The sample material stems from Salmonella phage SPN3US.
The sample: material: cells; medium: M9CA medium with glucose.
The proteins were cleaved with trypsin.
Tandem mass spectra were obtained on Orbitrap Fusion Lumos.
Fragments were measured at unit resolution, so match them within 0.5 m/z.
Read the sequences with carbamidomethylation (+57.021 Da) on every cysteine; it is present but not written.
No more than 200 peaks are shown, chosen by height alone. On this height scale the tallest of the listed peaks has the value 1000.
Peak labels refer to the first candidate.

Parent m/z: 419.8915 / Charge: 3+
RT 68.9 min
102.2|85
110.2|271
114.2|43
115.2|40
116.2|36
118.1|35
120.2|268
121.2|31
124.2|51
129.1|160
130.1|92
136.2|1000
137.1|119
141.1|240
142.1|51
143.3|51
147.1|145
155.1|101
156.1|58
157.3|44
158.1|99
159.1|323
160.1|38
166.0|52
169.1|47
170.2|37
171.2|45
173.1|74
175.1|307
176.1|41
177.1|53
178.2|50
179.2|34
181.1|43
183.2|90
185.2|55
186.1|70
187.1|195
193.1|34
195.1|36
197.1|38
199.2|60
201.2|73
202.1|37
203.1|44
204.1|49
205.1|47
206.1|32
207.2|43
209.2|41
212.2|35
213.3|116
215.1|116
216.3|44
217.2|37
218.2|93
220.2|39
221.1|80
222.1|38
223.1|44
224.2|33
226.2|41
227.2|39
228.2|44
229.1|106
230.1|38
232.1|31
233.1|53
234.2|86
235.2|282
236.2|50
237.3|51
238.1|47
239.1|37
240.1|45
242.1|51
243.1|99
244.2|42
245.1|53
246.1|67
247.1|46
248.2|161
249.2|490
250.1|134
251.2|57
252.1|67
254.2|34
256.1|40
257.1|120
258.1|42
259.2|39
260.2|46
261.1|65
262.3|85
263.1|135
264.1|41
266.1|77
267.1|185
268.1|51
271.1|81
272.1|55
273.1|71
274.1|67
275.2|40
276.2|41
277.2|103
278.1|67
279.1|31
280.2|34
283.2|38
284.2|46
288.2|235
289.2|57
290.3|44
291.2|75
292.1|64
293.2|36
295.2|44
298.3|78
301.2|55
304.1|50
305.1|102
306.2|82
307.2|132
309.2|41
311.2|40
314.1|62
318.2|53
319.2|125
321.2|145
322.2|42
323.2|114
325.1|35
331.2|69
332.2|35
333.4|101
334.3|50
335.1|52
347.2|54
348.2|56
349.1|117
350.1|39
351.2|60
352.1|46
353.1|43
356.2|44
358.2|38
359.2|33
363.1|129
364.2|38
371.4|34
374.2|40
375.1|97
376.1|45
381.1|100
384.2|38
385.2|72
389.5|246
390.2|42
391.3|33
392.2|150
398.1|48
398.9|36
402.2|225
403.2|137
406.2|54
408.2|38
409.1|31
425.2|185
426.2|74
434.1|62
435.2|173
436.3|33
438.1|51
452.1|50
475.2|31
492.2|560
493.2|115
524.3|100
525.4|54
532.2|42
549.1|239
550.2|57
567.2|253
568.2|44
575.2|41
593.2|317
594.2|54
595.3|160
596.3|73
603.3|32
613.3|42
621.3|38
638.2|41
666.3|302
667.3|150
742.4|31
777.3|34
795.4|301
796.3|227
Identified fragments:
175.1	y1 +R
288.2	y2 +L
425.2	y3 +H
213.3	y3(2+)
524.3	y4 +V
595.3	y5 +A
666.3	y6 +A
795.4	y7 +E
187.1	b2 +GE
271.1	y2-NH3
159.1	a2
435.2	a4
110.2	imm H
136.2	imm Y
426.2	y3 iso1
596.3	y5 iso1
667.3	y6 iso1
Peptide: GEYIEAAVHLR - 0.99
Modifications: none; Calculated mass: 1256.6513 Da; Precursor error: +1.1 ppm; Matched intensity: 23%; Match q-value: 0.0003